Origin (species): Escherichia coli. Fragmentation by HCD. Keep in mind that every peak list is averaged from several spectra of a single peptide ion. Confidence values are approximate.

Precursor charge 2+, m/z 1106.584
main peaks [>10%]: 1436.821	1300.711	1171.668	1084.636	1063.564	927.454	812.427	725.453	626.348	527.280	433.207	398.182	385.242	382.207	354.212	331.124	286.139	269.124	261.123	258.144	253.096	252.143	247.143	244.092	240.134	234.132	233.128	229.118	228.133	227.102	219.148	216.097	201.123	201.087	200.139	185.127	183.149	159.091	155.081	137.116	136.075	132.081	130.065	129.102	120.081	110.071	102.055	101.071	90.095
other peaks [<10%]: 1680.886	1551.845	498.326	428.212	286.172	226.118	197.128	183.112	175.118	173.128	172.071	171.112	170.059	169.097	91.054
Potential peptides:
1. DGIFVEDK(+8)ESPYVNLIVTR(+10) 0.99
Formula: C87[13C]12H156N18[15N]6O32
Calculated monoisotopic mass: 2211.1542 Da
Bonds covered: 13 of 18
Protein's organism: Escherichia coli
Stretches of unproven order: D1-I3, P11-V13, N14-L15
Interpreted peaks: y1 +R(+10) = 185.127, y2 +T = 286.172, y3 +V = 385.242, y4 +I = 498.326, y6 +NL = 725.453, y9 +PYV = 1084.636, y10 +S = 1171.668, y11 +E = 1300.711, y12 +K(+8) = 1436.821, y13 +D = 1551.845, y14 +E = 1680.886, b3 +DGI = 286.139, b4 +F = 433.207, a3 = 258.144, imm(E) = 102.055, imm(F) = 120.081, imm(Y) = 136.075